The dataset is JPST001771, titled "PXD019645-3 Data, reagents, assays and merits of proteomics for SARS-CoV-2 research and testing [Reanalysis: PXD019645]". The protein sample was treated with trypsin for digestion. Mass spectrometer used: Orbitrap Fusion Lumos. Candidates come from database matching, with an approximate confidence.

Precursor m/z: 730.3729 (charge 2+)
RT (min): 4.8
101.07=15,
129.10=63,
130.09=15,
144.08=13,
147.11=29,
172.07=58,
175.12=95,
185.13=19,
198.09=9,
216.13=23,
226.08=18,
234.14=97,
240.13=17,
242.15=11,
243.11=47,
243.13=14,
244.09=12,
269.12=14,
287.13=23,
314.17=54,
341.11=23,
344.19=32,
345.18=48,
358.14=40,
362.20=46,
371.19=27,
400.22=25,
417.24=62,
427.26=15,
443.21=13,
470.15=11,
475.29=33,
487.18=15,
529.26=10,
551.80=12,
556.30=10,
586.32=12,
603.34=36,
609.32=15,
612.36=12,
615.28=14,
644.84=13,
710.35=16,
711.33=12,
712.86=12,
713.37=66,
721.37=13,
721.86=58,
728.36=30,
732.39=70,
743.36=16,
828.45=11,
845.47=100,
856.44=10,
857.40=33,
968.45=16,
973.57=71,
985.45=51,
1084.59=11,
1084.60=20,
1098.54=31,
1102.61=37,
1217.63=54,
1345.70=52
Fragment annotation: {"147.11": "y1", "234.14": "y2", "362.20": "y3", "475.29": "y4", "603.34": "y5", "732.39": "y6", "845.47": "y7", "973.57": "y8", "1102.61": "y9", "551.80": "y9²⁺", "1217.63": "y10", "609.32": "y10²⁺", "644.84": "y11²⁺", "1345.70": "y12", "172.07": "b2", "243.11": "b3", "358.14": "b4", "487.18": "b5", "615.28": "b6", "728.36": "b7", "857.40": "b8", "985.45": "b9", "1098.54": "b10", "129.10": "y1-H2O", "130.09": "y1-NH3", "216.13": "y2-H2O", "344.19": "y3-H2O", "345.18": "y3-NH3", "586.32": "y5-NH3", "828.45": "y7-NH3", "1084.60": "y9-H2O", "226.08": "b3-NH3", "341.11": "b4-NH3", "470.15": "b5-NH3", "710.35": "b7-H2O", "711.33": "b7-NH3", "144.08": "a2", "721.37": "p-H2O²⁺", "721.86": "p-NH3²⁺", "242.15": "QI internal", "243.13": "LE internal", "244.09": "GAD internal", "371.19": "LEQ internal", "101.07": "imm. Q"}
Assignment: NGADEKLEQIQSK
Conf.: 99%
PTMs: none
Molecular formula: C60H102N18O24
Backbone bonds with an ion: 12 of 12
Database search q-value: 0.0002
Measured neutral mass: 1458.731 Da
Residues whose order the peaks leave open: none